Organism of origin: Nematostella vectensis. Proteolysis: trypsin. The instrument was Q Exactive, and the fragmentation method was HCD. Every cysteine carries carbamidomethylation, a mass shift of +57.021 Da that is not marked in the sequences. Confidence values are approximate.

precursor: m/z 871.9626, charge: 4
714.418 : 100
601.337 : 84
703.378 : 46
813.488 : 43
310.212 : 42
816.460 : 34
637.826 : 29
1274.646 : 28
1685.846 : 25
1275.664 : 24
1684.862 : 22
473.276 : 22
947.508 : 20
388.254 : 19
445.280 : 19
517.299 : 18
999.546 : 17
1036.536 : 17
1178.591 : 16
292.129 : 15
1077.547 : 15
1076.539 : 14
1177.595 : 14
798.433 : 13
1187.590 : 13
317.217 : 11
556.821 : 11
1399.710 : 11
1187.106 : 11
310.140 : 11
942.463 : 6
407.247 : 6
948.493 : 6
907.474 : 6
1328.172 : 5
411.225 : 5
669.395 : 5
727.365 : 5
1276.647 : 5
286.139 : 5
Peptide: [+26.0157]-LGLYQLVGEISDVGTTKPIAEPTEMLWEAGIK
Estimated confidence: 90%
Lower-ranked matches: none close
Modifications: an acetaldehyde adduct on the N-terminus
Precursor mass error: +0.1 ppm
Share of listed intensity explained: 83%
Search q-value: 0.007
Precursor neutral mass: 3483.821 Da
Annotated peaks: [(286.14, "int(VGE)"), (292.13, "int(YQ)"), (310.21, "b3"), (317.22, "y3"), (388.25, "y4"), (411.23, "int(PIAE)"), (445.28, "a4"), (473.28, "b4"), (517.30, "y5"), (601.34, "b5"), (637.83, "y11++"), (703.38, "y6"), (714.42, "b6"), (813.49, "b7"), (816.46, "y7"), (947.51, "y8"), (948.49, "y17-H2O++"), (999.55, "b9"), (1036.54, "y19++"), (1076.54, "y9"), (1077.55, "y9 isotope"), (1177.60, "y10"), (1178.59, "y22-NH3++"), (1187.11, "y22++"), (1274.65, "y11"), (1328.17, "y25-NH3++"), (1684.86, "y15")]